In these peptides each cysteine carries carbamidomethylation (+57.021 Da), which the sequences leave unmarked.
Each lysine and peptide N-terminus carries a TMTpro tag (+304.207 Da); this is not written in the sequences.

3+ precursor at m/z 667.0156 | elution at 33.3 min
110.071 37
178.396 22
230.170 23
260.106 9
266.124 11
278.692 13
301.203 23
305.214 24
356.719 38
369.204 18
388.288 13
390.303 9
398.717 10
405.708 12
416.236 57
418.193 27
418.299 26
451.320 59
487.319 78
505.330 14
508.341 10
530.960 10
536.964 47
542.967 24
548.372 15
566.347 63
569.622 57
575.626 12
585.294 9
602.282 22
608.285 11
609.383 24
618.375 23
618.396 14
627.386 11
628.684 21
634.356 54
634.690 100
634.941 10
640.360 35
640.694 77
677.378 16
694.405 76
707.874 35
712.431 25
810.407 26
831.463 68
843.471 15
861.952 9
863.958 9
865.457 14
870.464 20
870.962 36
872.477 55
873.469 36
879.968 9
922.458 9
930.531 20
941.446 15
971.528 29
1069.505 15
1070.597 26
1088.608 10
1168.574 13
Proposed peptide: LS[+79.9663]PQMQVHQDK (99%)
Chemical formula: C71[13C]14H142N19[15N]4O27PS; Theoretical neutral mass: 1998.0255 Da; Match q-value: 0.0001; Order taken from the database: P3-Q4
Annotated peaks: 634.69 [p-98^3 isotope]; 487.32 [b2-98]; 694.41 [y3]; 831.46 [y4]; 566.35 [y2]; 451.32 [y1]; 416.24 [y4^2]; 634.36 [p-98^3]; 110.07 [imm. H]; 707.87 [y9^2]; 971.53 [b6-98]; 810.41 [b4]; 1070.60 [b7-98]; 418.30 [b1]; 712.43 [b4-98]; 305.21 [whole tag]; 930.53 [y5]; 677.38 [y3-17]; 1069.51 [b6]; 941.45 [b5]; 843.47 [b5-98]; 1168.57 [b7]; 266.12 [int. HQ]; 390.30 [a1]; 260.11 [int. QM]; 585.29 [b2]

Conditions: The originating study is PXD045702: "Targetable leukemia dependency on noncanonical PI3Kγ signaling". The sample derives from Homo sapiens. Conditions of this sample: extract: phosphopeptide enrichment (Fe-NTA). Proteolysis: trypsin. The instrument was Orbitrap Fusion Lumos, and the fragmentation method was HCD.